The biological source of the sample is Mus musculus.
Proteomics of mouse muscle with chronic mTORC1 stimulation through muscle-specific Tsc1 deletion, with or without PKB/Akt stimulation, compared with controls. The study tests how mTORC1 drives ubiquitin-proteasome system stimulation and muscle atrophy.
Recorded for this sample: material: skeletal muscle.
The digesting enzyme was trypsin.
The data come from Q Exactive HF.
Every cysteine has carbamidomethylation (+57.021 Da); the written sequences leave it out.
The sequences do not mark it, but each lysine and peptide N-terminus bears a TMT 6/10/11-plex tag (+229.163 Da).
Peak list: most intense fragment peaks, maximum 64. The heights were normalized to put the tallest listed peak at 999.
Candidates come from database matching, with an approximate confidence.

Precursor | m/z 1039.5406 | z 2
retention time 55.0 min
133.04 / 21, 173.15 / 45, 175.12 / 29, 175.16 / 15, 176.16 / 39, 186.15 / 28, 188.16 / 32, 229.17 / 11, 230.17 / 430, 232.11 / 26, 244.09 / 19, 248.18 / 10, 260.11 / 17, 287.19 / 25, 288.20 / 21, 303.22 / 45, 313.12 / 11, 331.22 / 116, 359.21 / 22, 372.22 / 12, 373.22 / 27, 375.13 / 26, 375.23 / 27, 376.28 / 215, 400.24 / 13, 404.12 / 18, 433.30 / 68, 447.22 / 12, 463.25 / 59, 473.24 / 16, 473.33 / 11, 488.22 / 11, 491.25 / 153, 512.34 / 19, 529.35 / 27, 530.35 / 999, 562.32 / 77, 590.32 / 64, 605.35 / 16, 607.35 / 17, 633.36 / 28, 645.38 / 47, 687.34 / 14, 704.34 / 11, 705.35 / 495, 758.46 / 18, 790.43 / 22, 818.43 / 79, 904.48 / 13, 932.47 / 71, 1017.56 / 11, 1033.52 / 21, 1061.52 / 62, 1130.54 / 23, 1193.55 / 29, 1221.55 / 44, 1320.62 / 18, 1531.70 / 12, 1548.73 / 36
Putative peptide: TCVDINECVLDPGK
Conf.: 99%
Modified residues: only the fixed ones
Mass error: +3.7 ppm
Matched intensity: 87%
Backbone bonds with an ion: 13 of 13
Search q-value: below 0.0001
Taxon: Mus musculus
Order taken from the database: none
Fragment annotation:
133.04 / 21 (Imm-C(cam)), 173.15 / 45 (?), 175.12 / 29 (?), 175.16 / 15 (?), 176.16 / 39 (?), 186.15 / 28 (?), 188.16 / 32 (?), 229.17 / 11 (?), 230.17 / 430 (intact tag), 232.11 / 26 (int. CV-CO), 244.09 / 19 (int. NE), 248.18 / 10 (?), 260.11 / 17 (int. CV), 287.19 / 25 (?), 288.20 / 21 (?), 303.22 / 45 (a1), 313.12 / 11 (?), 331.22 / 116 (b1), 359.21 / 22 (?), 372.22 / 12 (?), 373.22 / 27 (?), 375.13 / 26 (int. CVD), 375.23 / 27 (?), 376.28 / 215 (y1), 400.24 / 13 (?), 404.12 / 18 (int. NEC), 433.30 / 68 (y2), 447.22 / 12 (?), 463.25 / 59 (a2), 473.24 / 16 (b2-H2O), 473.33 / 11 (?), 488.22 / 11 (int. CVDI), 491.25 / 153 (b2), 512.34 / 19 (y3-H2O), 529.35 / 27 (?), 530.35 / 999 (y3), 562.32 / 77 (a3), 590.32 / 64 (b3), 605.35 / 16 (?), 607.35 / 17 (?), 633.36 / 28 (?), 645.38 / 47 (y4), 687.34 / 14 (b4-H2O), 704.34 / 11 (?), 705.35 / 495 (b4), 758.46 / 18 (y5), 790.43 / 22 (a5), 818.43 / 79 (b5), 904.48 / 13 (a6), 932.47 / 71 (b6), 1017.56 / 11 (y7), 1033.52 / 21 (a7), 1061.52 / 62 (b7), 1130.54 / 23 (?), 1193.55 / 29 (a8), 1221.55 / 44 (b8), 1320.62 / 18 (b9), 1531.70 / 12 (b11-NH3), 1548.73 / 36 (b11)